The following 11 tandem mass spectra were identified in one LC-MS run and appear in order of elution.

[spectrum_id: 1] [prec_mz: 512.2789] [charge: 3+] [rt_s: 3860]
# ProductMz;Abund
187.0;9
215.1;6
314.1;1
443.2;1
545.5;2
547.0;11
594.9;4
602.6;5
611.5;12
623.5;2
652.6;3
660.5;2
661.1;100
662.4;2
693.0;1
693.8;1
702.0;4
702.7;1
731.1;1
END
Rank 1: DVVEPSAKGAHLVVGG, 90%
Modified residues: none
Identified fragments: 661.1 y14²⁺ | 611.5 y13²⁺ | 547.0 y12²⁺ | 187.0 a2 | 215.1 b2 | 443.2 b4 | 314.1 b3

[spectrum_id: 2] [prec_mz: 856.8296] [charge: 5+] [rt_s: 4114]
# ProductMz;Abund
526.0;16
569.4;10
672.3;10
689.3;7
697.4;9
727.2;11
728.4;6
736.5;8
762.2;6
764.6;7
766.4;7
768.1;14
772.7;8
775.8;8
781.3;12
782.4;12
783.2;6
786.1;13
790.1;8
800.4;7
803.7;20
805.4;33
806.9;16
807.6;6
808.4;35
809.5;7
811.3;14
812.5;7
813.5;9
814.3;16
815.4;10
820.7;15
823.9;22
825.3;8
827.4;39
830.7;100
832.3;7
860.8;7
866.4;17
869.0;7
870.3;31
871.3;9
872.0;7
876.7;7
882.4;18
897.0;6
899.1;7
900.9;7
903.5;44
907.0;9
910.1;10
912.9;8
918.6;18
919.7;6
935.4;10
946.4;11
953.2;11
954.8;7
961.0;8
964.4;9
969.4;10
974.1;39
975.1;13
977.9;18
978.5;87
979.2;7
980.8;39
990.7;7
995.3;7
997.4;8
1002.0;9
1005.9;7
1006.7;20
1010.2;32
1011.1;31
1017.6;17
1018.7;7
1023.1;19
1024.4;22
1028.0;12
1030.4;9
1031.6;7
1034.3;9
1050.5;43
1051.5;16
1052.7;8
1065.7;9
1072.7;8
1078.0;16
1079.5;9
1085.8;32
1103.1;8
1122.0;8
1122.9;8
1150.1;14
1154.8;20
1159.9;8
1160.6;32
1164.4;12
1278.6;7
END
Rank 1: DQKGNEMPQGKEGEIC[Carbamidomethyl]VRGINVTKGYLNNPAANKSSFTK, 99%
Modified residues: carbamidomethylation on C16
Identified fragments: 1050.5 y10 | 827.4 y23³⁺ | 882.4 y8 or b8-H2O | 526.0 y10²⁺ | 1051.5 y10 13C | 1028.0 y19²⁺ | 672.3 b6 | 569.4 y5 | 697.4 y6 | 1278.6 y12

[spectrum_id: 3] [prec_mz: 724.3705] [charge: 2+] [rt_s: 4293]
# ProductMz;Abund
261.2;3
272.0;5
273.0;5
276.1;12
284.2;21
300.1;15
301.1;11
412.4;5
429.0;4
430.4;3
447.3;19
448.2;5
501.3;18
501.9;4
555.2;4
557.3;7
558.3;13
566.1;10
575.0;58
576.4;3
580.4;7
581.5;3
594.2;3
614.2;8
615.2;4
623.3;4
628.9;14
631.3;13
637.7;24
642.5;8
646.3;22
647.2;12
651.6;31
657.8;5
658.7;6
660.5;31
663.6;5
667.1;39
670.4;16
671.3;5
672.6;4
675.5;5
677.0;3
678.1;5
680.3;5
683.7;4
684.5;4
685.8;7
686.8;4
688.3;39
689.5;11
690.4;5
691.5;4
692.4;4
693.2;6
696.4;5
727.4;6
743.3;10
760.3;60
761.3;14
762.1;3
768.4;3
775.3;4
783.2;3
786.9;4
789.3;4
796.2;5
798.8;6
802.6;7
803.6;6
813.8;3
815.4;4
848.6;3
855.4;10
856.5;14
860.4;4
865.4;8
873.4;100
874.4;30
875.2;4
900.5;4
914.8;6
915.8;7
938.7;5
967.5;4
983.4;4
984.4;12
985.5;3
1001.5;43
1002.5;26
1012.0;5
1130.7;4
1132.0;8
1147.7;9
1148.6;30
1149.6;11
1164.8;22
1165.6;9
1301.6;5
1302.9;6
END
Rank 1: DAIFKLNAQYHQ, 99%
Modified residues: none
Identified fragments: 873.4 y7 | 760.3 y6 | 575.0 y9²⁺ | 1001.5 y8 | 667.1 y11²⁺ | 688.3 b6 | 651.6 b11²⁺ | 1148.6 y9 | 874.4 y7 13C | 1002.5 y8 13C | 646.3 y5 | 284.2 y2 | 447.3 y3 or b4 | 501.3 y8²⁺ or b9²⁺ | 670.4 b6-H2O | 300.1 b3 | 761.3 y6 13C | 856.5 b8-NH3 | 631.3 y10²⁺ | 558.3 b5-NH3 | 647.2 y5 13C | 984.4 b9-NH3 or y8-NH3 | 689.5 b6 13C | 1149.6 y9 13C | 743.3 y6-NH3 | 855.4 b8-H2O or y7-H2O | 1301.6 b11

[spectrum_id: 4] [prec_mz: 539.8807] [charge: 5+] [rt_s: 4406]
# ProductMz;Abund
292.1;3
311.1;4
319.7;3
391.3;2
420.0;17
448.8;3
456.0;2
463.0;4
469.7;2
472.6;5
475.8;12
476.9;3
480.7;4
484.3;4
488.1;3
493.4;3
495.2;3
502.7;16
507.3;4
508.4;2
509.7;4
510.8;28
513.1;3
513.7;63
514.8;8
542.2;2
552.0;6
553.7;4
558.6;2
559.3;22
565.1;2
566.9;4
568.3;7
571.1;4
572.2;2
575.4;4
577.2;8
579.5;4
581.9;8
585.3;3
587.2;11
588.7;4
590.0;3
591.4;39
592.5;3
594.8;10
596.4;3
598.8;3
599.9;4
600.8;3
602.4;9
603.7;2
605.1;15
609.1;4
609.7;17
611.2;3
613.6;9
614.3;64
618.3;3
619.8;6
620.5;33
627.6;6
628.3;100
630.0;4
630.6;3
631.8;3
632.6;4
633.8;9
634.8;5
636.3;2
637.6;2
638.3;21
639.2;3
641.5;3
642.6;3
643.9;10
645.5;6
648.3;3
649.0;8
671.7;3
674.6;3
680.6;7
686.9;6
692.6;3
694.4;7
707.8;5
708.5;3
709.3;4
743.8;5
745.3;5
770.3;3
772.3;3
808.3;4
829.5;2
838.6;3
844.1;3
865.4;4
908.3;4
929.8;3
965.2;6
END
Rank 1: DKGRLSKEEIDRMVAEAEKYKAE, 99%
Modified residues: none
Identified fragments: 638.3 y5 | 420.0 y7²⁺ | 475.8 y12³⁺ | 594.8 y15³⁺ | 643.9 b17³⁺ | 577.2 b15³⁺ | 639.2 y5 13C

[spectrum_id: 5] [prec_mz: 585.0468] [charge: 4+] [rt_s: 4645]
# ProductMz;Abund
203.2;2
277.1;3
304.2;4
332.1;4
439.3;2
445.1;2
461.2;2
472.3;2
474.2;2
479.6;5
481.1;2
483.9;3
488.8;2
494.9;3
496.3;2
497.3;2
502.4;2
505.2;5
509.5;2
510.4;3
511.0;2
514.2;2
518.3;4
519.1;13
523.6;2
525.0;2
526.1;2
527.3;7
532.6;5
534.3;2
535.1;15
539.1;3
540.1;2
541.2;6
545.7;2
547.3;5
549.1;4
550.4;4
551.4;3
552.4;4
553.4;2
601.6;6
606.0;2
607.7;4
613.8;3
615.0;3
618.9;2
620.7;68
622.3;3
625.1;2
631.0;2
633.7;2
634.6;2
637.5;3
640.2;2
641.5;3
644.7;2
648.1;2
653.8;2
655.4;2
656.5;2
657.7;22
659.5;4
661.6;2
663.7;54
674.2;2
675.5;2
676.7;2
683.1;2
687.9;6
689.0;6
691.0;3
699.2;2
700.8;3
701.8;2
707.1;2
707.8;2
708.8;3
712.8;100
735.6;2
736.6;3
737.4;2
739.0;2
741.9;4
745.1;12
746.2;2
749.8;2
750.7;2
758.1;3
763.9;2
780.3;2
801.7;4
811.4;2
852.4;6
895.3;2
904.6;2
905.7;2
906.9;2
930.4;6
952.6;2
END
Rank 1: DSFEGVTLNPVMRRKPGFESA, 99%
Modified residues: none
Identified fragments: 712.8 y19³⁺ | 620.7 y17³⁺ | 663.7 y18³⁺ | 657.7 y18-H2O³⁺ or y18-NH3³⁺ | 535.1 b14³⁺ or y14³⁺ | 519.1 b5-NH3 | 745.1 y13²⁺

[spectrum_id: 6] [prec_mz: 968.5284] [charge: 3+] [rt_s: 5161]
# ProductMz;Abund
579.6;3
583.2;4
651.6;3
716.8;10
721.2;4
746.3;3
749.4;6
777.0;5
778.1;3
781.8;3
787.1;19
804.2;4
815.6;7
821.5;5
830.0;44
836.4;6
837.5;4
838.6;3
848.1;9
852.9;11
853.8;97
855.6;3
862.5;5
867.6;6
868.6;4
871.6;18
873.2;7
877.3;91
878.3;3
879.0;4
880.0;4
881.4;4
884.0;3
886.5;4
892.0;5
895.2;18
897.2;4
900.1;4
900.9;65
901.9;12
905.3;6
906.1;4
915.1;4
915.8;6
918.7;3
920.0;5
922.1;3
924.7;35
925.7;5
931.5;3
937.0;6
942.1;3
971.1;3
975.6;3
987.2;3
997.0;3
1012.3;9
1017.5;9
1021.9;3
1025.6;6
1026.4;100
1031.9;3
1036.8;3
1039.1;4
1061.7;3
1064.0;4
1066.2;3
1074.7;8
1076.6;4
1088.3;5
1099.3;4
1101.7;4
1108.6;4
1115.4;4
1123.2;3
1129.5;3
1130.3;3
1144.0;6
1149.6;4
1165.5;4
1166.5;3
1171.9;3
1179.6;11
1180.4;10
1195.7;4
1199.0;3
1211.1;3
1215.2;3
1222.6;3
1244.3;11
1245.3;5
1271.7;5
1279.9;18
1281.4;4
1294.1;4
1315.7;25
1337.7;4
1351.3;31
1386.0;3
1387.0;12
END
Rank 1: DTQGQKIVRVGEQITRIQPPIEAAAAN, 90%
Modified residues: none
Identified fragments: 1026.4 b9 | 853.8 y24³⁺ | 877.3 b24³⁺ | 900.9 b25³⁺ | 830.0 b22³⁺ | 924.7 b26³⁺ | 1315.7 b24²⁺ | 1279.9 y24²⁺ or b23²⁺ | 1244.3 b22²⁺ | 1179.6 b21²⁺ | 716.8 b19³⁺ | 1017.5 y19²⁺ | 1074.7 b19²⁺

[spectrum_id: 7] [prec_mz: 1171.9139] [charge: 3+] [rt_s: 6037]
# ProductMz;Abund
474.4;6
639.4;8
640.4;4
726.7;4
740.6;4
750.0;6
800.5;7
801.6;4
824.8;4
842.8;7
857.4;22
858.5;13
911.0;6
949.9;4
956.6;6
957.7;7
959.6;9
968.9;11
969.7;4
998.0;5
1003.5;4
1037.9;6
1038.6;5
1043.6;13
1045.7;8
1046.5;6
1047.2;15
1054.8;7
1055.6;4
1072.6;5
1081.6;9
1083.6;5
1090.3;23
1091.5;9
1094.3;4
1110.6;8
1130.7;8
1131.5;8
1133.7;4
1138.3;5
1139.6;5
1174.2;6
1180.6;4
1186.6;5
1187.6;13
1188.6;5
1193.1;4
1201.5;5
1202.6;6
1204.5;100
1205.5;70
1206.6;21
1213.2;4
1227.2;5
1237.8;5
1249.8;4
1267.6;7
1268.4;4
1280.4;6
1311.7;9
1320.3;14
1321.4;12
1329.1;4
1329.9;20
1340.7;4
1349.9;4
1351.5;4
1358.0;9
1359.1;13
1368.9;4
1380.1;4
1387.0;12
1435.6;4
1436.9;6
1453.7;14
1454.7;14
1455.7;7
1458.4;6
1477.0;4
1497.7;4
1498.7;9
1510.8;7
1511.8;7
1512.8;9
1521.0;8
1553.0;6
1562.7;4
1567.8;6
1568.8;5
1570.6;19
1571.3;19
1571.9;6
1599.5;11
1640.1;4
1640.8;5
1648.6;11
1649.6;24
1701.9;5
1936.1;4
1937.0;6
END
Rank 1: DKQVENTSTSNPPVSVEGSENLASSVGGPTAVGVSL, 90%
Modified residues: none
Identified fragments: 1204.5 b11 | 1205.5 b11 13C | 1090.3 b10 | 857.4 y10 | 1570.6 b32²⁺ | 1320.3 b26-H2O²⁺ | 858.5 y10 13C | 1043.6 y12 or b20²⁺ | 1187.6 b11-NH3 | 1648.6 b34²⁺ | 1358.0 b27²⁺ | 1091.5 b10 13C | 1521.0 b31²⁺ | 1130.7 y13 | 800.5 y9 | 1567.8 b15-NH3 | 474.4 y5 | 956.6 y11 | 1201.5 y14 | 1188.6 b11-NH3 13C | 1701.9 y19 | 1568.8 b15-NH3 13C | 1329.1 b26²⁺ | 801.6 y9 13C | 1497.7 b14 | 1003.5 b9

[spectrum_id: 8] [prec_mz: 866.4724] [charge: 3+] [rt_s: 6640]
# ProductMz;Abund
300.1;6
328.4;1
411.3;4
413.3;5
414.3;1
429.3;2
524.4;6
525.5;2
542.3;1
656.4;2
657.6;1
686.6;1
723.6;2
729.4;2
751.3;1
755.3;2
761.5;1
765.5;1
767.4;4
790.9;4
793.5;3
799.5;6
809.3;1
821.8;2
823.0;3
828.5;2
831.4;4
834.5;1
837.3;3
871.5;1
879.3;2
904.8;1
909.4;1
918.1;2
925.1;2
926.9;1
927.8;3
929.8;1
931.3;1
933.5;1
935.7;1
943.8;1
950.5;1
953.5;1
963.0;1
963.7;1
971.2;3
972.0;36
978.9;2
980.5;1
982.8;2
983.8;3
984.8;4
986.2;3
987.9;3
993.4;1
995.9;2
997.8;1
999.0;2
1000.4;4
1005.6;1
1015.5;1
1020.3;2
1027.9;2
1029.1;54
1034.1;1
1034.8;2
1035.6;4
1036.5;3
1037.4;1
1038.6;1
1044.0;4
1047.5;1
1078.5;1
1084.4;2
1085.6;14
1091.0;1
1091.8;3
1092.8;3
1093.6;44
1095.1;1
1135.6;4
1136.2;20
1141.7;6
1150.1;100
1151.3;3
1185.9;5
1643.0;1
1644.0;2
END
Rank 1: DIVTINPC[Carbamidomethyl]PDIKYAERISVLPLA, 90%
Modified residues: carbamidomethylation on C8
Identified fragments: 1085.6 y19²⁺ | 413.3 y4 | 1135.6 y20²⁺ | 1000.4 b17²⁺ | 411.3 b4-H2O | 414.3 y4 13C

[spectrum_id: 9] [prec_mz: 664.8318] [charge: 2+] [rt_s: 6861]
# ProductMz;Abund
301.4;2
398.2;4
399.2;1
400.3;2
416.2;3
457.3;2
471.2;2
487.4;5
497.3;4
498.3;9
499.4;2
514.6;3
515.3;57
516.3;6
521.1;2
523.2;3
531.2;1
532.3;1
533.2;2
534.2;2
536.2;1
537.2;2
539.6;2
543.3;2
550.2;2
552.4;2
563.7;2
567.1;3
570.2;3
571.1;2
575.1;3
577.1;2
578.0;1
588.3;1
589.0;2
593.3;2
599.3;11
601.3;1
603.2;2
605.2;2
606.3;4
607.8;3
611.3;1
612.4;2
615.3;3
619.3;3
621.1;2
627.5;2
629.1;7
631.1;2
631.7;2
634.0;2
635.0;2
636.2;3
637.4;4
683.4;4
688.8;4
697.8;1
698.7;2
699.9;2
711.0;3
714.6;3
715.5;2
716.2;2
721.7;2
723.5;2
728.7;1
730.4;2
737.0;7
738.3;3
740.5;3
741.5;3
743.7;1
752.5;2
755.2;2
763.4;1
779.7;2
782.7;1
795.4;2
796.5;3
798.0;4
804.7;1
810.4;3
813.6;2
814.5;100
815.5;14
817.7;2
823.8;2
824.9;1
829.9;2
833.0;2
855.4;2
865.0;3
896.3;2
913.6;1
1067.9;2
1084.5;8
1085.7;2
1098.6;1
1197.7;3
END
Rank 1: DVSNVPEDDLLI, 99%
Modified residues: none
Identified fragments: 814.5 y7 | 515.3 b5 | 815.5 y7 13C | 498.3 b5-NH3 | 1084.5 b10 | 516.3 b5 13C | 497.3 b5-H2O | 398.2 b4-H2O | 1197.7 b11 | 416.2 b4 | 796.5 y7-H2O | 499.4 b5-NH3 13C | 1085.7 b10 13C

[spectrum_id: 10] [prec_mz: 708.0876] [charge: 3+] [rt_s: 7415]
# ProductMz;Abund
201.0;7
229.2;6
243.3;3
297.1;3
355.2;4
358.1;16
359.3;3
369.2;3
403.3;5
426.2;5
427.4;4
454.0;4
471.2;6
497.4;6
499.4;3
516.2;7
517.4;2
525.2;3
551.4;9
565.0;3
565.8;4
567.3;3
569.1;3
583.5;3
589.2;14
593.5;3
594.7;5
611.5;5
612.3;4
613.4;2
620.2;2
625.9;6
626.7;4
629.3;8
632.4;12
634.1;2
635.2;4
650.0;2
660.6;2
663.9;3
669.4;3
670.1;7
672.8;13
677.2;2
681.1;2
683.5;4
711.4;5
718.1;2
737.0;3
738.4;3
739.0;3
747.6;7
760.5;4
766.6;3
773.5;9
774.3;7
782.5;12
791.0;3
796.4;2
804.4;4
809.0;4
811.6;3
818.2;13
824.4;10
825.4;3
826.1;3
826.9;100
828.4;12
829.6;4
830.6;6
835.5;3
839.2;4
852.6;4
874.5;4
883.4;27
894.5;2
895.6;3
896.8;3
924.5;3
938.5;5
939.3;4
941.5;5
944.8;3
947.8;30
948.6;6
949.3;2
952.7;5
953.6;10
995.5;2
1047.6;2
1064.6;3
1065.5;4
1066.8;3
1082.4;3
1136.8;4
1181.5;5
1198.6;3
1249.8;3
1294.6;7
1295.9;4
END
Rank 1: DIELPEKVASVIKALLANKA, 99%
Modified residues: none
Identified fragments: 826.9 y16²⁺ | 947.8 y18²⁺ | 883.4 y17²⁺ | 358.1 b3 | 589.2 y17³⁺ | 818.2 y16-NH3²⁺ | 828.4 y8 | 632.4 y18³⁺ | 551.4 y16³⁺ | 629.3 y6 | 1294.6 b12 | 516.2 y5 | 471.2 b4 | 941.5 y9 | 1181.5 b11 | 829.6 y8 13C | 359.3 b3 13C | 1082.4 b10 | 1198.6 y12 | 924.5 b8

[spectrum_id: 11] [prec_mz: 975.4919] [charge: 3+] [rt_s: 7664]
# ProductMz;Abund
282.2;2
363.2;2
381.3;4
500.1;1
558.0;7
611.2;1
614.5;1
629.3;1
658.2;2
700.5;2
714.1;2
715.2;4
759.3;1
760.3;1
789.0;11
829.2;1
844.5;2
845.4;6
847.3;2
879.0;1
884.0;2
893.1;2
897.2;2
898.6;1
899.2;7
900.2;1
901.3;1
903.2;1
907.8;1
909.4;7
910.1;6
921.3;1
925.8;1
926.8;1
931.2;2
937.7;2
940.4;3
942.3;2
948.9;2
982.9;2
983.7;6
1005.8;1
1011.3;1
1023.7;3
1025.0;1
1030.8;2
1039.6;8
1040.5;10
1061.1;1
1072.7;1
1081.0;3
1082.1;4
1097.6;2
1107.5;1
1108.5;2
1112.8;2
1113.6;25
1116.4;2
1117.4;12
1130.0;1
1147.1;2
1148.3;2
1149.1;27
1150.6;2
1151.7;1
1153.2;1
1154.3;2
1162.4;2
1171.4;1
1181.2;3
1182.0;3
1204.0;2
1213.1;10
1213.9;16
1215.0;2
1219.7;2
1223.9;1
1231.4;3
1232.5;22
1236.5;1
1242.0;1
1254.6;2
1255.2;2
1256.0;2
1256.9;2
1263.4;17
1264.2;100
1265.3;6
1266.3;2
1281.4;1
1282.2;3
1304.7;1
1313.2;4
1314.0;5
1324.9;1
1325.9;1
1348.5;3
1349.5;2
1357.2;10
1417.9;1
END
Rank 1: DPSVTEAM[Oxidation]LFELFNSIGPVASIRVC[Carbamidomethyl]R, 99%
Modified residues: oxidation on M8 and carbamidomethylation on C25
Identified fragments: 1113.6 y19²⁺ | 1263.4 y22²⁺ | 1040.5 y9-NH3 | 1213.1 y21²⁺ | 1039.6 y18²⁺ or y9-H2O | 909.4 y16²⁺ | 715.2 y13²⁺ | 1313.2 y23²⁺ | 381.3 b4-H2O | 1023.7 b19-H2O²⁺ | 700.5 b7

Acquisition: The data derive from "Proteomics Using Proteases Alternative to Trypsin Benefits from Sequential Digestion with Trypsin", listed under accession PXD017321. The sample material stems from Schizosaccharomyces pombe OY26. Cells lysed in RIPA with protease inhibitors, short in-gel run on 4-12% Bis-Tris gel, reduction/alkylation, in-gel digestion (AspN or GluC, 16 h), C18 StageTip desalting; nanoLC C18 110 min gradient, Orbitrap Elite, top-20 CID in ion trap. Experimental condition: strain: oy26; material: whole cell lysate; extract: in-gel digest with AspN. Digest: Asp-N. The instrument in this experiment was LTQ Orbitrap Elite; ions were fragmented by CID. Fragment masses are of low resolution, good to about 0.5 m/z.